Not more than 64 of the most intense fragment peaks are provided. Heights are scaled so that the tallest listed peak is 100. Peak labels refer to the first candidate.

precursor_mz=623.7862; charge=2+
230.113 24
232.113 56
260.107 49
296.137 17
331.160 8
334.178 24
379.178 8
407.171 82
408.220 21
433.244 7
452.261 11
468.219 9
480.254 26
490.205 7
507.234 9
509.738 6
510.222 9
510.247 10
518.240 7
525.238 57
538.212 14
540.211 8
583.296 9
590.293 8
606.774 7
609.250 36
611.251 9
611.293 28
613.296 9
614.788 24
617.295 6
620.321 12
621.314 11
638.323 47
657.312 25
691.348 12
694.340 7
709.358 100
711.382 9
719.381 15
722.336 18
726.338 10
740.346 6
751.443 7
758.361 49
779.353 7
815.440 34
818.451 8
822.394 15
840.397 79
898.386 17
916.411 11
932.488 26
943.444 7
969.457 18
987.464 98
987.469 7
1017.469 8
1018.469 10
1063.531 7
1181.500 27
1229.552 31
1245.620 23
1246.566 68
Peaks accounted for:
y2 +PN 230.11
y3 +T 331.16
y4 +H 468.22
y5 +G 525.24
y6 +I 638.32
y7 +A 709.36
y8 +M 840.40
y9 +F 987.47
b2 +C[+57.0215]V 260.11
b3 +F 407.17
b4 +M 538.21
b5 +A 609.25
b6 +I 722.34
b7 +G 779.35
b8 +H 916.41
b9 +T 1017.47
y5-18 507.23
y6-18 620.32
y7-18 691.35
y8-18 822.39
y9-18 969.46
a2 232.11
a3 379.18
a6 694.34
prec-18(2+) 614.79
prec 1246.57
b9 iso1 1018.47
Proposed sequence: C[+57.0215]VFMAIGHTPN (firm)
Monoisotopic mass: 1245.5634 Da; Intensity explained: 55%; Cleavages seen: 8 of 10; Protein's organism: Akkermansia muciniphila; Order not fixed by the main ion series: C1-V2, P10-N11

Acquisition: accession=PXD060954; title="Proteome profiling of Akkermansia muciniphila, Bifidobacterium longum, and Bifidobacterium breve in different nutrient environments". The origin of the sample is Akkermansia muciniphila ATCC BAA-835. Digestion of the proteins employed trypsin. The mass spectrometer used for acquisition was timsTOF Pro.